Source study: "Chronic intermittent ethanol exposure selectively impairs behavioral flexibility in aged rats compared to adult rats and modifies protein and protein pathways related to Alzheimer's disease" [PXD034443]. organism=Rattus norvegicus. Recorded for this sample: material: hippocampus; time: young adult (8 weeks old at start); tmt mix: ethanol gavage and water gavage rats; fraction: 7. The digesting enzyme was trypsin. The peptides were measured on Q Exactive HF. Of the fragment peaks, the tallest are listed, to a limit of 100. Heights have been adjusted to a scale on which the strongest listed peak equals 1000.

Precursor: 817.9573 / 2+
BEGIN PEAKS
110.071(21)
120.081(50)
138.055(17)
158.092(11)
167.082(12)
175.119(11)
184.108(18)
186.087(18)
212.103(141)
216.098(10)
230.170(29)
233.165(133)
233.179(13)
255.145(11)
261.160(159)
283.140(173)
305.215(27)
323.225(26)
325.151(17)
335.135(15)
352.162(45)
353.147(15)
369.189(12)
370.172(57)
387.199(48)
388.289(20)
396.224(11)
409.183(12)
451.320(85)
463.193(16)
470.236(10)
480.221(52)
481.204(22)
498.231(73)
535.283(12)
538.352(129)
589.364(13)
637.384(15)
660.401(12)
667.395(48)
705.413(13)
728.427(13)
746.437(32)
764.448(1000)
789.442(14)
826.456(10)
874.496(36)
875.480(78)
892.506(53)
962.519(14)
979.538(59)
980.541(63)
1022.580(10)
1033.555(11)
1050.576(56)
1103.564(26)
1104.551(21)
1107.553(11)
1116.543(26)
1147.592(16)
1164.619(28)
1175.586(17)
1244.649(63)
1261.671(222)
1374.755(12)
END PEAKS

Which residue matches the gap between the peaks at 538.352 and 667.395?
Gap 129.043: glutamate (E), residue mass 129.043.

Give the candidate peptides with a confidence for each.
1. FLIPNASQPESK[TMTpro] (very strong, 99%)

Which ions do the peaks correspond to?
120.08 is imm. F; 158.09 is internal-NA-28; 184.11 is internal-PN-28; 186.09 is internal-NA; 212.10 is internal-PN; 216.10 is internal-SQ; 233.17 is a2; 261.16 is b2; 283.14 is internal-PNA; 305.22 is whole tag; 370.17 is internal-PNAS; 396.22 is internal-IPNA; 451.32 is y1; 498.23 is internal-PNASQ; 538.35 is y2; 667.40 is y3; 746.44 is y4-18; 764.45 is y4; 874.50 is y5-18; 875.48 is y5-17; 892.51 is y5; 962.52 is y6-17; 979.54 is y6; 980.54 is y6 M+1; 1033.56 is y7-17; 1050.58 is y7; 1147.59 is y8-17; 1164.62 is y8; 1244.65 is y9-17; 1261.67 is y9; 1374.76 is y10

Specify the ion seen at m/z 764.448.
Peak at m/z 764.448, assigned y4: the last 4 residues (PESK), charge 1+.